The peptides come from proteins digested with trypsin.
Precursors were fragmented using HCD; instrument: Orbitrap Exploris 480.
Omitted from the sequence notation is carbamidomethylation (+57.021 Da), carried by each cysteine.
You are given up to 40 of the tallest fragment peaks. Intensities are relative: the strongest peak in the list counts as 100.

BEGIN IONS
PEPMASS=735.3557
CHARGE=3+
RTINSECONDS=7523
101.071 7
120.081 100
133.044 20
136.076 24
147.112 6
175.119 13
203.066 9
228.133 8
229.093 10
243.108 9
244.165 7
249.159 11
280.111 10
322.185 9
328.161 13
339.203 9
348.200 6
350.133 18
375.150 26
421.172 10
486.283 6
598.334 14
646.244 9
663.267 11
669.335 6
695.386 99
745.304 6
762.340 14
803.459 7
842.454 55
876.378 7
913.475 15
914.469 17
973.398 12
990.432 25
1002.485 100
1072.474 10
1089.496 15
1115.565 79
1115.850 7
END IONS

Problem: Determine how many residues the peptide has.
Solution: A total of 18 residues.

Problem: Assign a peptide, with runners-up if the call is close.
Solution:
  SDFANQVNNVLCFPYIFR (very high)

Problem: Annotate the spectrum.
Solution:
- 101.07: imm(Q)
- 120.08: imm(F)
- 133.04: imm(C(cam))
- 136.08: imm(Y)
- 175.12: y1
- 203.07: b2
- 228.13: internal QV
- 229.09: internal NN
- 243.11: internal NQ
- 322.19: y2
- 328.16: internal VNN
- 348.20: y5 2+
- 350.13: b3
- 421.17: b4
- 598.33: y4
- 646.24: b6-NH3
- 663.27: b6
- 695.39: y5
- 745.30: b7-NH3
- 762.34: b7
- 842.45: y6
- 876.38: b8
- 973.40: b9-NH3
- 990.43: b9
- 1002.49: y7
- 1072.47: b10-NH3
- 1089.50: b10
- 1115.57: y8